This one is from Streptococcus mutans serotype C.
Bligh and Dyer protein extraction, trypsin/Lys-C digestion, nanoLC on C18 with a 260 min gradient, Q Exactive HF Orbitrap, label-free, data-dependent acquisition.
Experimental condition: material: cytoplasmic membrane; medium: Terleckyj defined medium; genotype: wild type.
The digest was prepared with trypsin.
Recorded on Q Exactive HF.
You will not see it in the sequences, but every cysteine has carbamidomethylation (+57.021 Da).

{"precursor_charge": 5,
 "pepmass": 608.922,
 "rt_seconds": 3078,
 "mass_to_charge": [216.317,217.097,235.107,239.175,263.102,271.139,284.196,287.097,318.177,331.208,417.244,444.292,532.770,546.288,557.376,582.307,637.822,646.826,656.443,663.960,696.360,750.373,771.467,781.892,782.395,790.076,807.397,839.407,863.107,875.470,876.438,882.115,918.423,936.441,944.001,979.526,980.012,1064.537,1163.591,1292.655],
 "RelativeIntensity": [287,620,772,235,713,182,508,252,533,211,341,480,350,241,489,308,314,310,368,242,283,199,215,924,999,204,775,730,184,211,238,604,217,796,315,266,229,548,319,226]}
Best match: IAVIGYGSQGHAHAQNLRDSGHDVIIGVR
Probability correct: 0.90
Formula: C131H210N44O40; Calculated monoisotopic mass: 3039.5751 Da; Share of listed intensity explained: 26%; Bonds covered: 11 of 28; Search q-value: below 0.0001; Precursor neutral mass: 3039.574 Da
Identified fragments: b3 at 284.196 | y3 at 331.208 | y4 at 444.292 | y5 at 557.376 | b13-NH3^2 at 637.822 | y6 at 656.443 | y7 at 771.467 | y24^3 at 863.107 | y16^2 at 875.470 | y25^3 at 882.115 | y17^2 at 944.001 | y18^2 at 979.526
Likely interfering peptide: FDGNVEVKEGGFEVNGK/3 at m/z 608.96, with b2 at 263.102 | y3 at 318.177 | y4 at 417.244 | y5 at 546.288 | y7 at 750.373 | y8 at 807.397 | y9 at 936.441 | y10 at 1064.537